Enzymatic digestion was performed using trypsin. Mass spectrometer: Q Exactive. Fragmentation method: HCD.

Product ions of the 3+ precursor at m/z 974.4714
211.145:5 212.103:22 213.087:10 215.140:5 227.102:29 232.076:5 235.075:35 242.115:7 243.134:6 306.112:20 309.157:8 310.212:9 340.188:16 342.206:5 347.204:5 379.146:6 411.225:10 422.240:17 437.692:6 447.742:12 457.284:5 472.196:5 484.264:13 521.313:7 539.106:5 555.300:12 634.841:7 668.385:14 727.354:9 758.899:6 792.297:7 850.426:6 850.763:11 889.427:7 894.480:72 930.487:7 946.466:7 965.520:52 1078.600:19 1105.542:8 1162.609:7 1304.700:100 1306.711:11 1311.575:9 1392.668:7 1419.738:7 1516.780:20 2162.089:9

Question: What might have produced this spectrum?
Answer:
1) SM[Oxidation]APNPIVFAC[Carbamidomethyl]SNPDPEIAPELAHATR (99%)

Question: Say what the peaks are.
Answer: 347.204 y3 +ATR, 484.264 y4 +H, 555.300 y5 +A, 668.385 y6 +L, 894.480 y8 +PE, 447.742 y8(2+), 965.520 y9 +A, 1078.600 y10 +I, 1304.700 y12 +PE, 1419.738 y13 +D, 1516.780 y14 +P, 758.899 y14(2+), 235.075 b2 +SM[Oxidation], 306.112 b3 +A, 727.354 b7, 850.426 y16-H2O(2+), 242.115 b3-CH4SO, 211.145 internal PI, 212.103 internal PN, 213.087 internal PD, 215.140 internal EI-CO, 227.102 internal PE, 232.076 internal AC[Carbamidomethyl], 243.134 internal EI, 309.157 internal PNP, 310.212 internal PIV, 340.188 internal PEI, 379.146 internal FAC[Carbamidomethyl], 411.225 internal PEIA, 422.240 internal PNPI, 457.284 internal PIVF, 521.313 internal PNPIV

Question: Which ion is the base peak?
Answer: The peak at m/z 1304.700 comes from y12, that is, the last 12 residues (PEIAPELAHATR), charge 1+.

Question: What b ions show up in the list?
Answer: b2, b3 and b7.

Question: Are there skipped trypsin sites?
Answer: No, none.

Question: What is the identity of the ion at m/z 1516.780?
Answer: That peak, m/z 1516.780, is y14: the last 14 residues (PDPEIAPELAHATR), charge 1+.